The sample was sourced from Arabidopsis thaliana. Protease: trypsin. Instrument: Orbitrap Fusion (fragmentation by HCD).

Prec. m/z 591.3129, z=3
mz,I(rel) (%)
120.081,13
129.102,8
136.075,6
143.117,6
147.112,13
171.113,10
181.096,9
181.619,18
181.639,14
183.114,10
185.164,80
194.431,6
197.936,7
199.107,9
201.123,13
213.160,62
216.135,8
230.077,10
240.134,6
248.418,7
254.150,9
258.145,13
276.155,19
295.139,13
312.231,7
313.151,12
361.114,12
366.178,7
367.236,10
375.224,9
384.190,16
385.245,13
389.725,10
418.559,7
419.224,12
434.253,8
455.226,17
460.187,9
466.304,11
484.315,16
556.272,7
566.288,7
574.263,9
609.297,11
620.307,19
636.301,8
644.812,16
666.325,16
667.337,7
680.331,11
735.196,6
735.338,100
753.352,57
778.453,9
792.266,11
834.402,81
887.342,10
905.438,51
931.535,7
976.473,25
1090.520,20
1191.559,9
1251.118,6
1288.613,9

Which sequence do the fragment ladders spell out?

The precursor ion (m/z 591.3129, charge 3+) has a neutral mass of 1770.917 Da.

Series: y; read from: C-terminus; start: water plus a proton (19.018):
y1 147.112: +128.094 = K
y2 276.155: +129.043 = E
y3 375.224: +99.069 = V
y5 620.307: +245.083 = a gap (could be M + N, in either order)
y6 735.338: +115.031 = D
y7 834.402: +99.064 = V
y8 905.438: +71.036 = A
y9 976.473: +71.035 = A
y10 1090.520: +114.047 = N
y11 1191.559: +101.039 = T
y12 1288.613: +97.054 = P
From the last y ion to the whole peptide (MH+): 483.31 = an open gap

With a proton (1.007) as the starting point, the b ladder from the N-terminus reads:
b2 213.160: +212.153 = a gap (could be L/I + V, in either order)
b3 312.231: +99.071 = V
b5 484.315: +172.084 = a gap (could be A + T, in either order)

These steps get as far as (212.153 Da)V(172.084 Da)PTNAAVD(245.083 Da)VEK, leaving the gaps open.

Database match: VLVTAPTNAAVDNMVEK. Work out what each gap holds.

Gap 212.153 -> VL (212.152)
Gap 172.084 -> TA (172.085)
Gap 245.083 -> NM (245.083)
Calculated mass 1770.919 Da; observed 1770.917 Da.

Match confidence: 0.99
Identified fragments:
* 735.338 = y6
* 834.402 = y7
* 185.164 = a2
* 213.160 = b2
* 905.438 = y8
* 976.473 = y9
* 1090.520 = y10
* 620.307 = y5
* 276.155 = y2
* 455.226 = int PTNAA
* 384.190 = int APTN
* 644.812 = y12(2+)
* 484.315 = b5
* 147.112 = y1
* 295.139 = int PTN-H2O
* 258.145 = y2-H2O
* 201.123 = int VT
* 385.245 = int LVTA
* 313.151 = int PTN
* 361.114 = int DNM
* 680.331 = y13(2+)
* 466.304 = b5-H2O
* 171.113 = int AV
* 183.114 = int VT-H2O
* 230.077 = int DN
* 778.453 = b8-H2O
* 1191.559 = y11
* 460.187 = int VDNM
* 375.224 = y3
* 181.096 = int PT-H2O
* 1288.613 = y12
* 199.107 = int PT
* 129.102 = y1-H2O
* 636.301 = y12-NH3(2+)
* 312.231 = b3
* 143.117 = int AV-CO